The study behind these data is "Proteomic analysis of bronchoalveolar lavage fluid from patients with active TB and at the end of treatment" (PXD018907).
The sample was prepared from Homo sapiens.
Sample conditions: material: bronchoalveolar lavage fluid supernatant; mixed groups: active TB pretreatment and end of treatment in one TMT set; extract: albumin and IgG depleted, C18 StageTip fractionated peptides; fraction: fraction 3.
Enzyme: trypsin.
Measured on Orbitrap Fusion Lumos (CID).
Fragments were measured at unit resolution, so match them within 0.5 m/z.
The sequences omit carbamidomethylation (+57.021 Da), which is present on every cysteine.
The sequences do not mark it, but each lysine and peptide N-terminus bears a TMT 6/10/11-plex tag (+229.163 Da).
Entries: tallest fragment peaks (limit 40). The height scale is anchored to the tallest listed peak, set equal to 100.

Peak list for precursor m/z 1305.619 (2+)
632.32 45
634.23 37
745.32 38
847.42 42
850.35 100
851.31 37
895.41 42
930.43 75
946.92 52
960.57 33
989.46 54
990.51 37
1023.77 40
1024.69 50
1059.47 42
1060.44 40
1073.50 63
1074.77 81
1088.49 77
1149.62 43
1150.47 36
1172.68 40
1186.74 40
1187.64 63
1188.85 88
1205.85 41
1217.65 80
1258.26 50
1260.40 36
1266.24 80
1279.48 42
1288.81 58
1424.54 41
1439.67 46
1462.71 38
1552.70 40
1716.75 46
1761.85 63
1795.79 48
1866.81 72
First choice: CNQIANELCECPELLGSAFR
Confidence: 90%
Matched intensity: 20%
Backbone bonds with an ion: 7 of 19
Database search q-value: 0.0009
Protein: Glutamate--cysteine ligase catalytic subunit (GCLC, P48506)
Protein positions: 605-624
Observed mass: 2609.223 Da
Residues whose order the peaks leave open: C1-Q3, A5-N6, C9-E10, P12-R20
Peak assignments: 632.32 -> b3, 745.32 -> b4, 930.43 -> b6, 989.46 -> y9, 990.51 -> y9 13C, 1059.47 -> b7, 1149.62 -> y10, 1150.47 -> y10 13C, 1172.68 -> b8